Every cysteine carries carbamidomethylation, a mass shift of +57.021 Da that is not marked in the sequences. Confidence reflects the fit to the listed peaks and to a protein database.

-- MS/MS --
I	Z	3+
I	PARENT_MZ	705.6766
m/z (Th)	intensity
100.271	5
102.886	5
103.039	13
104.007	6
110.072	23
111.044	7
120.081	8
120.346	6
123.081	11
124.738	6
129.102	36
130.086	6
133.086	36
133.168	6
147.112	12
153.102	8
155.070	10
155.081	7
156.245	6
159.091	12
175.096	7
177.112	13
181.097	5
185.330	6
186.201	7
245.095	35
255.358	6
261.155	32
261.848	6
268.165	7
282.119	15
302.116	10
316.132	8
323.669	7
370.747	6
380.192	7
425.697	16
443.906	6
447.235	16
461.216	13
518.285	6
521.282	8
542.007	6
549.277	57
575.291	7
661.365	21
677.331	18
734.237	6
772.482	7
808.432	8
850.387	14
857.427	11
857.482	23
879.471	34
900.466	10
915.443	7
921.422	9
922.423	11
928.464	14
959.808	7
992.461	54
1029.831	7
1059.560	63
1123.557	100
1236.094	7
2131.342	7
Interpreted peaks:
110.072	Imm-H
120.081	Imm-F
129.102	y1-H2O
130.086	y1-NH3
147.112	y1
155.081	int PG
159.091	Imm-W
245.095	int PM[Oxidation]
261.155	y2
268.165	int PGL
282.119	b3
302.116	int PM[Oxidation]G
316.132	int APM[Oxidation]
323.669	b7^2+
425.697	b9^2+
447.235	y3
461.216	b10^2+
521.282	a6
549.277	b6
661.365	y5
677.331	int PM[Oxidation]AFTL
808.432	y6
850.387	b9
857.427	b10-CH4SO
879.471	y7
921.422	b10
928.464	b11-CH4SO
992.461	b11
1059.560	y9-CH4SO
1123.557	y9
Putative peptide: SGHPGLPM[Oxidation]GAAPM[Oxidation]AFTLWNK (99%)
Mods: oxidation on M8 and oxidation on M13; Elemental formula: C95H143N25O26S2; Calculated monoisotopic mass: 2114.0078 Da; Precursor mass error: +0.1 ppm; Cleavages seen: 12 of 19; Protein: Transketolase (tktA, P73282); Protein positions: 29-48; Measured neutral mass: 2114.008 Da; Residues whose order the peaks leave open: S1-H3, P4-L6, M8-G9, P12-M13, T16-L17

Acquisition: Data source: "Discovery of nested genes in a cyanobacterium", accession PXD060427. Biological source: Synechocystis sp. PCC 6803. The study combined ribosome profiling and deep proteomics to identify nested genes in the cyanobacterium Synechocystis sp. PCC 6803. FLAG-tagged proteins, including nested-gene products and their host-gene products, with sfGFP-FLAG as control, were expressed from a rhamnose-inducible plasmid and subjected to anti-FLAG co-immunoprecipitation in triplicate. The sample: strain: PCC 6803; material: cells; genotype: wild type with plasmid pVZ322S expressing Slr1079-3xFLAG; treatment: bait: Slr1079-3xFLAG; time: 24 h after rhamnose induction; medium: CD medium (high-density cultivation); extract: anti-FLAG co-immunoprecipitation eluate. Protein digestion was performed with trypsin. Note that the instrument was Q Exactive HF. Processing: isotope clusters collapsed and converted to charge 1; other peaks left as measured.